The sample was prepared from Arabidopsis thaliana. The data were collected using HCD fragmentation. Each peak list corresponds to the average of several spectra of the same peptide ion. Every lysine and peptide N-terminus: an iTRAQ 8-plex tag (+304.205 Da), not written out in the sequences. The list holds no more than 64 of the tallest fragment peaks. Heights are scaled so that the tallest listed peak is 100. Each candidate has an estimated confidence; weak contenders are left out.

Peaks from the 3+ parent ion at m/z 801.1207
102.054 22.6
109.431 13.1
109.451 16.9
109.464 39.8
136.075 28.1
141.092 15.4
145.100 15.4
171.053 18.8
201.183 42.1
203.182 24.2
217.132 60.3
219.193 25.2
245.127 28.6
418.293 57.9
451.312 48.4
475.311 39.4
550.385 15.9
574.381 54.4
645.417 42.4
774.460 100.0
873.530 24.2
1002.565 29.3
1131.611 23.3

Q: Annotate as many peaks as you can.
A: 102.054 Imm-E, 217.132 int. PF-CO, 245.127 int. PF, 418.293 b1, 451.312 y1, 475.311 b2, 550.385 y2, 574.381 b3, 645.417 b4, 774.460 b5, 873.530 b6, 1002.565 b7, 1131.611 b8

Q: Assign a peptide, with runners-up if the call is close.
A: LGVAEVQ(deam)ELPFFDTVK
Conf.: almost certain
Alternatives: none

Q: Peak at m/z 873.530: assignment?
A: Ion b6 is the peak at m/z 873.530: the first 6 residues (LGVAEV), charge 1+.